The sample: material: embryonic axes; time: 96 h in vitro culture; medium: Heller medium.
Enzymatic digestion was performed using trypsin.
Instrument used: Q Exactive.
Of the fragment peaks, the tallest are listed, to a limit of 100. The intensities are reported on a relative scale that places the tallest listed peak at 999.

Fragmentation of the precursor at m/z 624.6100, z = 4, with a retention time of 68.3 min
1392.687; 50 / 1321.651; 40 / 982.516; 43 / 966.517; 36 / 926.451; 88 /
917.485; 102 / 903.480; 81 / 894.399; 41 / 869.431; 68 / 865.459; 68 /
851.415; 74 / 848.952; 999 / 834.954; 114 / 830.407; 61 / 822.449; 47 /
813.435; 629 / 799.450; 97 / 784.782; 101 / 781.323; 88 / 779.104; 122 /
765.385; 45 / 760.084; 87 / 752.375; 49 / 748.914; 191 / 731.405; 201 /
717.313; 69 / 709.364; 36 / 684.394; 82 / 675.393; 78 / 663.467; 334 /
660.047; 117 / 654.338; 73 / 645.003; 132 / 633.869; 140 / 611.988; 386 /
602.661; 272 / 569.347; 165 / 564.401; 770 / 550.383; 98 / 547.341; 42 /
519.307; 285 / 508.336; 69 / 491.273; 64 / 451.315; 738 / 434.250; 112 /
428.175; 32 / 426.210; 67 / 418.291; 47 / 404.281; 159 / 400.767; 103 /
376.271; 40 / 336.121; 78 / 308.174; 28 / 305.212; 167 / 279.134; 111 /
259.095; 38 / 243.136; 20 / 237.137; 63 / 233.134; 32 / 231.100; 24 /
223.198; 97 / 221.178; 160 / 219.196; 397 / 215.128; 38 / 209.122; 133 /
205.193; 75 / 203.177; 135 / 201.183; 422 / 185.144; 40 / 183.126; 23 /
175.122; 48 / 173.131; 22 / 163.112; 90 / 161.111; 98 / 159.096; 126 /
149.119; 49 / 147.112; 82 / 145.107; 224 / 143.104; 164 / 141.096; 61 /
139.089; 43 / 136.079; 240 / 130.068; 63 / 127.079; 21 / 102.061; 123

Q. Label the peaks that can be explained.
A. 451.315 y1+ +K[iTRAQ8plex]; 564.401 y2+ +L; 663.467 y3+ +V; 400.767 y4++ +H; 404.281 b1+ +[iTRAQ8plex]-V; 519.307 b2+ +D; 569.347 b4++ +WK[iTRAQ8plex]; 633.869 b5++ +E; 684.394 b6++ +T; 966.517 b11++; 675.393 b6-H2O++; 308.174 int. AHV; 305.212 whole tag

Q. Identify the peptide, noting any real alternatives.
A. [iTRAQ8plex]-VDWK[iTRAQ8plex]ETQEAHVLK[iTRAQ8plex]
Posterior probability: 90%
Other possibilities: none in contention

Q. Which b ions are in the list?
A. b1, b2, b4, b5, b6 and b11.